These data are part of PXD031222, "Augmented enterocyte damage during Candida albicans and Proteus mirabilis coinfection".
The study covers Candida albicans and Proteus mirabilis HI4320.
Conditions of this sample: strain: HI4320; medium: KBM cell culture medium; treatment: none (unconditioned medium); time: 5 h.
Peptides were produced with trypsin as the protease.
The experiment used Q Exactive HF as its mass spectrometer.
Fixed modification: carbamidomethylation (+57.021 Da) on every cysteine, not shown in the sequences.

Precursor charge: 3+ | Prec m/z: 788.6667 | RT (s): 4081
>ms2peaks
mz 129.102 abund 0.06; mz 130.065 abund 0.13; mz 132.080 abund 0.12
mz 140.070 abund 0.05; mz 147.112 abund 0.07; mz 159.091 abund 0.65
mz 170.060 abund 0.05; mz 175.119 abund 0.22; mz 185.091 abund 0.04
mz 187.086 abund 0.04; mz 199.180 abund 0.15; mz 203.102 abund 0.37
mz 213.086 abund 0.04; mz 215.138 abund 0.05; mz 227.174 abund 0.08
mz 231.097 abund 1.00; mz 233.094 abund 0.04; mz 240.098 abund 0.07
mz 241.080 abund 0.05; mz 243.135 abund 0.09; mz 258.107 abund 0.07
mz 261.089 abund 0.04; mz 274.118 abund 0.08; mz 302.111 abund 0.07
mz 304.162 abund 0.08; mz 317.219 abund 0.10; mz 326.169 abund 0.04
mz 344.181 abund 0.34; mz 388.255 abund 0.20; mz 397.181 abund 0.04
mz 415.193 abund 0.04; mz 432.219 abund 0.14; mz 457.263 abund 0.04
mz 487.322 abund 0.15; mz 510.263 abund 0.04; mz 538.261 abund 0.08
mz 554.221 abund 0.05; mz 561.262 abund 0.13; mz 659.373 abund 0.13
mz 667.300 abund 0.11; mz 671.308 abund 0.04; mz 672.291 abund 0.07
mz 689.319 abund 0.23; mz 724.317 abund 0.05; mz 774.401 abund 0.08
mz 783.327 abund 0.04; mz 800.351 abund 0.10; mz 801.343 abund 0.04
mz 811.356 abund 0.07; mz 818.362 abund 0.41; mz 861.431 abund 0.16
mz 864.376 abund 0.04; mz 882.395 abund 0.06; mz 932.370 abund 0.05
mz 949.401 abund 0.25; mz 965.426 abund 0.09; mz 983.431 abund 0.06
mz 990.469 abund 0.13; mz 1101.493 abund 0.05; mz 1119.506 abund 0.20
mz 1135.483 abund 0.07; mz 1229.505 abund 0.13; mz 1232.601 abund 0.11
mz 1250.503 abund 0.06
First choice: IGETHEGSATMDWMEQEQER
P(correct): 99%
PTMs: none
Formula: C96H146N28O38S2
Error: -0.5 ppm
Backbone bonds with an ion: 15 of 19
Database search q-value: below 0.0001
Protein: Elongation factor G (fusA, B4EYV7)
Organism: Proteus mirabilis
Precursor neutral mass: 2362.978 Da
Stretches of unproven order: I1-H5
Explained peaks:
y1 +R: 175.119
y2 +E: 304.162
y3 +Q: 432.219
y4 +E: 561.262
y5 +Q: 689.319
y6 +E: 818.362
y7 +M: 949.401
y8 +W: 1135.483
y9 +D: 1250.503
b5: 538.261
b6 +E: 667.300
b7 +G: 724.317
b8 +S: 811.356
b9 +A: 882.395
b10 +T: 983.431
b12 +MD: 1229.505
y3-NH3: 415.193
y5-H2O: 671.308
y5-NH3: 672.291
y6-H2O: 800.351
y6-NH3: 801.343
y7-NH3: 932.370
b8-H2O^2+: 397.181
b9-H2O: 864.376
b10-H2O: 965.426
a5: 510.263
int TM: 233.094
int EQ-H2O: 240.098
int EQ: 258.107
int ME: 261.089
int DW-CO: 274.118
int DW: 302.111
imm W: 159.091
Apparently also in the isolation window: TEIIEESDGDVAGLK, 2+, precursor 788.39. Ions: y1 147.112, b2 231.097, y3 317.219, b3 344.181, y4 388.255, b4 457.263, y5 487.322, y7 659.373, y8 774.401, y9 861.431, y10 990.469, y11 1119.506, y12 1232.601